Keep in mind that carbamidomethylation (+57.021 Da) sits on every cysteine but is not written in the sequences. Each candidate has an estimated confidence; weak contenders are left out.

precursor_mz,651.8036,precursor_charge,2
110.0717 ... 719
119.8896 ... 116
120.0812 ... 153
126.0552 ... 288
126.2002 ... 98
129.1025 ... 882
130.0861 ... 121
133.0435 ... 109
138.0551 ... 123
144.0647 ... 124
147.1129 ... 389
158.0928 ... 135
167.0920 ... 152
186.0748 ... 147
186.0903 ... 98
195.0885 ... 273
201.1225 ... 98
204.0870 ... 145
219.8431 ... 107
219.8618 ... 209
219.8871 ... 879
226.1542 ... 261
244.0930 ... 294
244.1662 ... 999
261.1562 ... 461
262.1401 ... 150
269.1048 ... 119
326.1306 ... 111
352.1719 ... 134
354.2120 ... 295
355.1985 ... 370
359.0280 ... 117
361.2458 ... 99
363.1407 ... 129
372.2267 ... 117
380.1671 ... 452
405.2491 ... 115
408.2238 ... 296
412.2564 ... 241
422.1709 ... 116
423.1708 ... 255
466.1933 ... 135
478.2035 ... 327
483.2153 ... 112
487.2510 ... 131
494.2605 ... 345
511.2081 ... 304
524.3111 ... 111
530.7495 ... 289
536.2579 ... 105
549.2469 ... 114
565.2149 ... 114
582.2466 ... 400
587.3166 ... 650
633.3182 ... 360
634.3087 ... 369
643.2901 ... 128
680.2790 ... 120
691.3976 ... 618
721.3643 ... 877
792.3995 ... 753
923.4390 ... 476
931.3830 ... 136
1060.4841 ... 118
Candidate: NAGHMAPHDQPK
Confidence in the match: 99%
Modified residues: none | Chemical formula: C54H83N19O17S | Calculated monoisotopic mass: 1301.5935 Da | Explained intensity: 59% | Cleavages seen: 9 of 11 | Taxon: Drosophila melanogaster | Precursor neutral mass: 1301.593 Da
Peaks accounted for:
244.1662 y2
129.1025 y1-H2O
721.3643 y6
792.3995 y7
110.0717 imm(H)
923.4390 y8
380.1671 b4
582.2466 b6
147.1129 y1
355.1985 y3-NH3
478.2035 internal PHDQ
511.2081 b5
354.2120 y3-H2O
244.0930 internal DQ
530.7495 y9(2+)
195.0885 internal GH
226.1542 y2-H2O
167.0920 internal GH-CO
931.3830 b9
466.1933 b9(2+)
158.0928 a2
352.1719 a4
487.2510 y4
363.1407 b4-NH3
643.2901 p-NH3(2+)
130.0861 y1-NH3
269.1048 internal HM
1060.4841 y9
372.2267 y3
565.2149 b6-NH3
483.2153 a5
326.1306 internal GHM
186.0903 b2

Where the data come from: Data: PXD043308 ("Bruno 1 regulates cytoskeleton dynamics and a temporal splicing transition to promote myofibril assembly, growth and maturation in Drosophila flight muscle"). Sampled organism(s): Drosophila melanogaster. Sample details: material: flight muscle. Enzyme: trypsin. Data were collected with HCD fragmentation on Q Exactive HF.